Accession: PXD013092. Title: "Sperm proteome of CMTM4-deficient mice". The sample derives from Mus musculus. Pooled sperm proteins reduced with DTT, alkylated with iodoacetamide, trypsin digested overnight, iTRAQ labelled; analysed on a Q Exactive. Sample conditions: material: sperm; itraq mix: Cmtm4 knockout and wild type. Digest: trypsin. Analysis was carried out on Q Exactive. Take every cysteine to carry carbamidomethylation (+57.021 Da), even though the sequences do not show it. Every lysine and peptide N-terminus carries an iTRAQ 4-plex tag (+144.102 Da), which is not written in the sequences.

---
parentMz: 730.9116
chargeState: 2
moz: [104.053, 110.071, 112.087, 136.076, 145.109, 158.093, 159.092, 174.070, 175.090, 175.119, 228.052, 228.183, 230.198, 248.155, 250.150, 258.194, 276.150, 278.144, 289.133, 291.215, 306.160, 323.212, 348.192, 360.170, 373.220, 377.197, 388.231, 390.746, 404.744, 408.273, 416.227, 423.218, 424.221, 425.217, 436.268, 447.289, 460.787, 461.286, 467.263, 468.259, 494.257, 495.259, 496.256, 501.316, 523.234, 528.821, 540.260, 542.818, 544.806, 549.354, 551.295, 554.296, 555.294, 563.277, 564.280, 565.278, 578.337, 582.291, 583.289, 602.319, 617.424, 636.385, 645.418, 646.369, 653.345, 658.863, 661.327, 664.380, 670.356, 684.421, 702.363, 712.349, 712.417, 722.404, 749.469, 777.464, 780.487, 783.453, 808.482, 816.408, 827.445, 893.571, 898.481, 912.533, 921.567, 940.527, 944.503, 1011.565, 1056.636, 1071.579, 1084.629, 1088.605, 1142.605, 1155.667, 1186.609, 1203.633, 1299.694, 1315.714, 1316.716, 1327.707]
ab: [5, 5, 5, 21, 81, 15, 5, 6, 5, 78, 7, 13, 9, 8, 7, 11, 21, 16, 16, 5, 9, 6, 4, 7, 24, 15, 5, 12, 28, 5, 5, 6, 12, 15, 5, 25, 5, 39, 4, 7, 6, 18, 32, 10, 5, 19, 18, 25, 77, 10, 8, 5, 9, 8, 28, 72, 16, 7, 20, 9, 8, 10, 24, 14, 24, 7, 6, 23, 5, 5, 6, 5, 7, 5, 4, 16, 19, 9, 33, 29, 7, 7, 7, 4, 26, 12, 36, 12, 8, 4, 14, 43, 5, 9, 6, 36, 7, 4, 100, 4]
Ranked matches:
* IDKYLYAMR 0.99
Modifications: only the fixed ones | Chemical formula: C62[13C]6H109N15[15N]2O16S | Monoisotopic mass: 1459.8101 Da | Precursor error: -1.0 ppm | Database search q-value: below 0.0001 | Organism: Mus musculus
Peaks accounted for: y1 at 175.119, y2 at 306.160, y3 at 377.197, y4 at 540.260, y5 at 653.345, y6 at 816.408, y7 at 1088.605, y7²⁺ at 544.806, y8 at 1203.633, y8²⁺ at 602.319, b1 at 258.194, b2 at 373.220, b3 at 645.418, b4 at 808.482, b4²⁺ at 404.744, b5 at 921.567, b5²⁺ at 461.286, b6 at 1084.629, b6²⁺ at 542.818, b7 at 1155.667, b7²⁺ at 578.337, y1-NH3 at 158.093, y2-NH3 at 289.133, y3-NH3 at 360.170, y4-NH3 at 523.234, y7-NH3 at 1071.579, y8-NH3 at 1186.609, a1 at 230.198, a3 at 617.424, a4 at 780.487, a5 at 893.571, a6 at 1056.636, precursor-NH3²⁺ at 722.404, internal-LYA at 348.192, internal-DK at 388.231, internal-KY-CO at 408.273, internal-KY at 436.268, internal-KYL at 549.354, internal-DKY at 551.295, internal-DKYL at 664.380, internal-KYLY at 712.417, imm M at 104.053, imm R-NH3 at 112.087, imm Y at 136.076, tag ion at 145.109